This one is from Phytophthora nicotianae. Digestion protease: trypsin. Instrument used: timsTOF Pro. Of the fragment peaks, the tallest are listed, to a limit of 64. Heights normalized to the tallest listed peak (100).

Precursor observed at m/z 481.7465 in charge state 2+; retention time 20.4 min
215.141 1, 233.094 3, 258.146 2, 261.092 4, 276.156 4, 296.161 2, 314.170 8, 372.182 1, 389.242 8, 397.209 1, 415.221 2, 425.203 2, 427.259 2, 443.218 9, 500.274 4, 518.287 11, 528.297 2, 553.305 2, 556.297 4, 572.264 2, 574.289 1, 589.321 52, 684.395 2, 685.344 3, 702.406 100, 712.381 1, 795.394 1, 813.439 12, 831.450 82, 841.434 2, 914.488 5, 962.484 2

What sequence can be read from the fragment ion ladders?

The precursor sits at m/z 481.7465 with charge 2+, so the neutral mass is 961.478 Da.

The y series is read from the C-terminus and starts from water plus a proton (19.018):
y2 276.156: +257.138 = a gap that may be E + K, or R + T (this step gives no order)
y3 389.242: +113.086 = L/I
y4 518.287: +129.045 = E
y5 589.321: +71.034 = A
y6 702.406: +113.085 = L/I
y7 831.450: +129.044 = E
MH+ minus the last y ion: 131.04 = M

Together the steps give MELAEL{257.138}, with each open stretch written as its mass. I and L are not distinguished.

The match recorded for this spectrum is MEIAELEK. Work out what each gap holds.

257.138: EK, 257.138 by calculation
The peptide's calculated mass is 961.479 Da.

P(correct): 0.99
Peak identities: 702.41 -> y6 | 831.45 -> y7 | 589.32 -> y5 | 813.44 -> y7-H2O | 518.29 -> y4 | 443.22 -> internal EIAE | 314.17 -> internal EIA | 389.24 -> y3 | 500.27 -> y4-H2O | 261.09 -> b2 | 276.16 -> y2 | 233.09 -> a2 | 684.40 -> y6-H2O | 427.26 -> internal IAEL | 296.16 -> internal EIA-H2O | 258.15 -> y2-H2O